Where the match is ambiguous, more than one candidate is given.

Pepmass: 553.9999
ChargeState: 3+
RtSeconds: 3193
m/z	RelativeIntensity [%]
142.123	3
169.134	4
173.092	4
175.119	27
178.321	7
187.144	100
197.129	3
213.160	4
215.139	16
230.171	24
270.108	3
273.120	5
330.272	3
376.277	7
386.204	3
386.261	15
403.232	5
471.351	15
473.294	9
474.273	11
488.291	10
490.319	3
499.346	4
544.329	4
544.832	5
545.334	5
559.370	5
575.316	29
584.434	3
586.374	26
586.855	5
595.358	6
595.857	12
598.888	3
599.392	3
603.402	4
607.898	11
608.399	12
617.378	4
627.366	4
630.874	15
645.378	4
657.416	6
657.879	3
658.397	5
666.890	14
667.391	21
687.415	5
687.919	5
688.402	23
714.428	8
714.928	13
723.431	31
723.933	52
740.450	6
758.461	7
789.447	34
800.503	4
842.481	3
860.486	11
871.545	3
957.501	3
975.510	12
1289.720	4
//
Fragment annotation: y1+ +R (175.119); y3+ +LD (403.232); y4+ +A (474.273); y5+ +T (575.316); y6+ +L (688.402); y7+ +T (789.447); y8+ +A (860.486); y9+ +D (975.510); y10++ +K(+229.16) (666.890); y11++ +L (723.431); b2+ +TI (215.139); b5+ +LK(+229.16)D (800.503); b6+ +A (871.545); y2-NH3+ (273.120); y3-NH3+ (386.204); y8-H2O+ (842.481); y9-H2O+ (957.501); y10-H2O++ (657.879); y11-H2O++ (714.428); b2-H2O+ (197.129); a2+ (187.144); int(AT) (173.092); int(LK(+229.16)) (471.351); int(K(+229.16)D) (473.294); int(K(+229.16)DA) (544.329); int(ILK(+229.16)) (584.434); int(LK(+229.16)D) (586.374); int(K(+229.16)DAT) (645.378); int(LK(+229.16)DA) (657.416); cleaved tag (230.171); y10++ 13C (667.391); y11-H2O++ 13C (714.928); y11++ 13C (723.933)
First choice: TILK(+229.16)DATLTALDR
Match confidence: very strong
Alternatives: none close
Error: +0.5 ppm
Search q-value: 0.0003

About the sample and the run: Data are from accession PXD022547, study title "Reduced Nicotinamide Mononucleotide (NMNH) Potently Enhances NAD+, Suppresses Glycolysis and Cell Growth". This sample is of Homo sapiens origin. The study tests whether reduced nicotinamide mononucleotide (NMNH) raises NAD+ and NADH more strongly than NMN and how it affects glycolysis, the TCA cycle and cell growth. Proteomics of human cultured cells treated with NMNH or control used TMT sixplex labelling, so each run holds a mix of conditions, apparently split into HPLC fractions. Sample details: material: cultured cells. The proteins were cleaved with trypsin. Instrument: Orbitrap Fusion Lumos (fragmentation by HCD).